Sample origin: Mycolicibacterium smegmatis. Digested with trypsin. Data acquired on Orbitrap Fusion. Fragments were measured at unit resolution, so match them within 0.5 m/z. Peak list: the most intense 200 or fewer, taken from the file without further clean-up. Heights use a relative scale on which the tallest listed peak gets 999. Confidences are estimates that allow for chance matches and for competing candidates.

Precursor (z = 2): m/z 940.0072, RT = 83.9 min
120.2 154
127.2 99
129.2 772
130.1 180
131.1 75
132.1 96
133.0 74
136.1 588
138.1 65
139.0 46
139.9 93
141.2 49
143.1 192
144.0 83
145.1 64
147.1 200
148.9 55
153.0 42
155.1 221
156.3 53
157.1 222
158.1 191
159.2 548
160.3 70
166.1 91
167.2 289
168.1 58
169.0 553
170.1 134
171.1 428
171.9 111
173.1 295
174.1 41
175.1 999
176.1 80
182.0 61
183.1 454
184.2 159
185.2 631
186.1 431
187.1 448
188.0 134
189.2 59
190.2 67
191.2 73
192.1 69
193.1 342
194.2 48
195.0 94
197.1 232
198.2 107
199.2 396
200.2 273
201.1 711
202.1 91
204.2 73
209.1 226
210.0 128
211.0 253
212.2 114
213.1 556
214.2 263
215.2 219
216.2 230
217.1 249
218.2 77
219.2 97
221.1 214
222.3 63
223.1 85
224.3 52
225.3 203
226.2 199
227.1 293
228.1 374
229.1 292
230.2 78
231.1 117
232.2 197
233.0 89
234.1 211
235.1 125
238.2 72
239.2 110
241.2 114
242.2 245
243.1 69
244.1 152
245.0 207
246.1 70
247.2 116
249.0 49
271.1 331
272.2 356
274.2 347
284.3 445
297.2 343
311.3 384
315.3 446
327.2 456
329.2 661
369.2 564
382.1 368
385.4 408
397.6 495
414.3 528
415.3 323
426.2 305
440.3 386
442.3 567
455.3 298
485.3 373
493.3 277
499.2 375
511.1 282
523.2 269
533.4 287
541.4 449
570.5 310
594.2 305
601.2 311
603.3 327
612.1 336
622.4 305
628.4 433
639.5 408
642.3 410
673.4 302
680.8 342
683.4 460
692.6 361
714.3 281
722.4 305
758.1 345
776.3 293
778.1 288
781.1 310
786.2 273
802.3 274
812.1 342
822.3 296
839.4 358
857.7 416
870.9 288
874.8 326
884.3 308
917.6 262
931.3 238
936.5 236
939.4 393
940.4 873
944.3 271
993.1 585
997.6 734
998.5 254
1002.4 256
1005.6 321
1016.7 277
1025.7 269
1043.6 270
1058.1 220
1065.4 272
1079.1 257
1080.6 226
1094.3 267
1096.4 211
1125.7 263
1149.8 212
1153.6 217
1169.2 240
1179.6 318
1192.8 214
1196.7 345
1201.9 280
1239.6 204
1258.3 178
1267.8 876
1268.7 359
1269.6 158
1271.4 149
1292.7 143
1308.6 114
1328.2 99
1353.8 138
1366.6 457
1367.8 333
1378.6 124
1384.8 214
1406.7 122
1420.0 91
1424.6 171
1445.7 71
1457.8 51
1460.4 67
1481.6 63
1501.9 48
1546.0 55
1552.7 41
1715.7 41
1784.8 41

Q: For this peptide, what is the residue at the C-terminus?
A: The residue is arginine (R).

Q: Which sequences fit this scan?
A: AALDAAVAAQPEFAALPPR (98%)

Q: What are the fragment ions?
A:
120.2	imm F
143.1	b2
157.1	y1-H2O
175.1	y1
238.2	b3-H2O
272.2	y2
369.2	y3
414.3	a5
442.3	b5
683.4	b8
931.3	prec-H2O++
997.6	y9
998.5	y9 iso1
1080.6	a12
1125.7	y10
1196.7	y11
1267.8	y12
1268.7	y12 iso1
1308.6	b14-H2O

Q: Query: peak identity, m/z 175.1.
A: m/z 175.1 corresponds to y1, i.e. the last residue (R), charge 1+.

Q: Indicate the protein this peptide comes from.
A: [NADP+] succinate-semialdehyde dehydrogenase (MSMEG_2488, A0QV89), residues 55 to 73; number of other genes with the same peptide: 1.

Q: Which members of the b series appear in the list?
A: b2, b5 and b8.

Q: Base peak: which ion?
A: Assignment for m/z 175.1: y1, i.e. the last residue (R), charge 1+.